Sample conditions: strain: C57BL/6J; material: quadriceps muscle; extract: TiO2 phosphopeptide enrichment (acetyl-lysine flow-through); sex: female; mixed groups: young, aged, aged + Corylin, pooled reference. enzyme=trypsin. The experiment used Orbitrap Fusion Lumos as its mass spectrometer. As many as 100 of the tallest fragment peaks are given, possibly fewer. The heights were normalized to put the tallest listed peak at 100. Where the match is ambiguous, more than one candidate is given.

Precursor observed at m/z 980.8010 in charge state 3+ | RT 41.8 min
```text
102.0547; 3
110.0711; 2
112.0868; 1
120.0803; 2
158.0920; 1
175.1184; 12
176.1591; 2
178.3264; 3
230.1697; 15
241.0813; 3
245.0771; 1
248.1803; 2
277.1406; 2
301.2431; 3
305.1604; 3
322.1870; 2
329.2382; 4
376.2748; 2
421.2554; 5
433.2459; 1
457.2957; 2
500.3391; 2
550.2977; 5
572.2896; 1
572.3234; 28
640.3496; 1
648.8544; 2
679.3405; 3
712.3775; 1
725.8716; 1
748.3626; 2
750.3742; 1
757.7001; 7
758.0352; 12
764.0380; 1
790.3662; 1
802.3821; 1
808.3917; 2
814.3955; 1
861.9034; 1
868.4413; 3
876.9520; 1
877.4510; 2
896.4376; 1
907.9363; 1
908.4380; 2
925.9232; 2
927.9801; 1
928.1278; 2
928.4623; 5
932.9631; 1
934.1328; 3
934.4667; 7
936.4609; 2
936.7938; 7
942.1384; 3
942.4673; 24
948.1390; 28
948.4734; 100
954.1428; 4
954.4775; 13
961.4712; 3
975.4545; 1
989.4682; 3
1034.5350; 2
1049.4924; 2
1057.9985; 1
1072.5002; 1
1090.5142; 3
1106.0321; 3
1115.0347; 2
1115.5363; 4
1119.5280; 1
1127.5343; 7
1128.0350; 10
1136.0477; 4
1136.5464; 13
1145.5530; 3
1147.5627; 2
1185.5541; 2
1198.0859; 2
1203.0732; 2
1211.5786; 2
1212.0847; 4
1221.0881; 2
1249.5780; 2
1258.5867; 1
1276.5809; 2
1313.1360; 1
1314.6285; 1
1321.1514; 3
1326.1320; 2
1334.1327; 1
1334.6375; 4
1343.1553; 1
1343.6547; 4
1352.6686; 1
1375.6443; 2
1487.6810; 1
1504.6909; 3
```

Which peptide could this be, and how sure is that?
[TMT6plex]-VQDHRYPGREVGEENVS[Phospho]EEVFR (confidence 99%)

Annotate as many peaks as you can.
{"175.1184": "y1+", "322.1870": "y2+", "421.2554": "y3+", "550.2977": "y4+", "679.3405": "y5+", "329.2382": "b1+", "457.2957": "b2+", "572.3234": "b3+", "433.2459": "b5++", "876.9520": "b13++", "158.0920": "y1-NH3+", "305.1604": "y2-NH3+", "748.3626": "y6-H3PO4+", "961.4712": "y8-H3PO4+", "1090.5142": "y9-H3PO4+", "1276.5809": "y11-H3PO4+", "1375.6443": "y12-H3PO4+", "1504.6909": "y13-H3PO4+", "907.9363": "y16-H3PO4++", "989.4682": "y17-H3PO4++", "1136.0477": "y19-H3PO4++", "725.8716": "b10-NH3++", "868.4413": "b13-NH3++", "932.9631": "b14-NH3++", "1211.5786": "b19-H3PO4++", "301.2431": "a1+", "948.1390": "prec-H3PO4+++", "102.0547": "E immonium", "110.0711": "H immonium", "112.0868": "R-NH3 immonium", "120.0803": "F immonium", "230.1697": "tag ion", "877.4510": "b13++ M+1", "908.4380": "y16-H3PO4++ M+1", "1212.0847": "b19-H3PO4++ M+1"}